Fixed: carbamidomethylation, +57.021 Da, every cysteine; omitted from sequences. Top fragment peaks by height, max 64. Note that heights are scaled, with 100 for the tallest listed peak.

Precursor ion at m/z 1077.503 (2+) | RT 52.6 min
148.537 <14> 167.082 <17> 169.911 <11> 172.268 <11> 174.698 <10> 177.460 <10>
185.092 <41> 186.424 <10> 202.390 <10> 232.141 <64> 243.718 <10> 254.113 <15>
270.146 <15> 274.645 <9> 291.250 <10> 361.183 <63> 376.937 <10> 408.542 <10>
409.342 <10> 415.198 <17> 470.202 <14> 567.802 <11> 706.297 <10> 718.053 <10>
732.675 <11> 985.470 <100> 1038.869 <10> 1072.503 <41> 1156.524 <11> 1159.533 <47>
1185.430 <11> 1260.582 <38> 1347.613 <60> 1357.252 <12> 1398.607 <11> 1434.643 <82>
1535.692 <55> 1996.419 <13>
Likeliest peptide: LSSPSFTSSTSSPNENAVEGR
Conf.: 0.90
Modified residues: none
Elemental formula: C88H140N26O37
Intensity explained: 68%
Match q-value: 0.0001
Observed mass: 2152.991 Da
Residues the ladder does not order: L1-F6, P13-V18, G20-R21
Fragment assignments:
232.141	y2
361.183	y3
985.470	y9
1072.503	y10
1159.533	y11
1260.582	y12
1347.613	y13
1434.643	y14
1535.692	y15
270.146	b3-18
167.082	internal-SP-18
185.092	internal-SP

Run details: Cleavage enzyme: trypsin. Instrument for these spectra: Q Exactive.